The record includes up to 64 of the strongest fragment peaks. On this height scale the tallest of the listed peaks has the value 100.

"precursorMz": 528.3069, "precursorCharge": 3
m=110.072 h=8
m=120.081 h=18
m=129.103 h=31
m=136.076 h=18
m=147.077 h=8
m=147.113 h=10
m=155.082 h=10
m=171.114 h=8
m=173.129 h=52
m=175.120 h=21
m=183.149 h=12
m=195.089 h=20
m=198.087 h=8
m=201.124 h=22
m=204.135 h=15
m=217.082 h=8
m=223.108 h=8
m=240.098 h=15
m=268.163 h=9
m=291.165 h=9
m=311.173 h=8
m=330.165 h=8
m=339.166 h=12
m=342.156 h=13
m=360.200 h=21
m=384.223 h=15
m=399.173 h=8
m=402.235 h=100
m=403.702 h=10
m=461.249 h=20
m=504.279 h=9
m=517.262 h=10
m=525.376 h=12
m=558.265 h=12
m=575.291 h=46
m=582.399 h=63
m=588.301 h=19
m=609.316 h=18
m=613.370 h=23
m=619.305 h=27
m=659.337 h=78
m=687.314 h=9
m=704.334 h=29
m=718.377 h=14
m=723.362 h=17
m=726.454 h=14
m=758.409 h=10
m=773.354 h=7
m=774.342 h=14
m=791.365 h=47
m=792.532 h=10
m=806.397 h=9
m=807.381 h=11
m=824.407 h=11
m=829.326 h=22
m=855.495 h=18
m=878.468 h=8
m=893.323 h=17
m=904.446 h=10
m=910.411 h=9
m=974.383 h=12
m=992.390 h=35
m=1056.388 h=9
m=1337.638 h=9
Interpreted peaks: {"y1": 175.120, "int LSE": 330.165, "y3": 360.200, "y4": 461.249, "b5": 525.376, "y5-NH3": 558.265, "y5": 575.291, "b6": 582.399, "y6-NH3": 687.314, "y6": 704.334, "y7-H2O": 773.354, "y7-NH3": 774.342, "y7": 791.365, "b8": 792.532, "y8": 904.446}
Likeliest peptide: KLLAVGPLSENTGQR - 99%
PTMs: none; Calculated monoisotopic mass: 1581.8839 Da; Intensity explained: 28%; Backbone bonds with an ion: 9 of 14; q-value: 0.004; Protein match: Pyruvate carboxylase (SMACR_05967, A0A8S8ZUM7); Location: 1030-1044; Precursor neutral mass: 1581.899 Da; Peptide ends: one end was not made by the enzyme; Order taken from the database: K1-V5, G13-Q14

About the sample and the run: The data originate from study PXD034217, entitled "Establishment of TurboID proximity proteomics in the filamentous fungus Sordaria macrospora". Sample species: Sordaria macrospora. Conditions of this sample: material: mycelium; medium: Sordaria Westergaard's medium with 50 nM biotin and 40 mg/L arginine; time: 4 days growth; treatment: biotin boost 10 µM, 30 min; extract: biotin affinity purification (Strep-Tactin). Enzyme: trypsin. The measurements were made on Q Exactive HF. These are deconvoluted peaks, so an ion of higher charge, the precursor included, can appear at its 1+ m/z.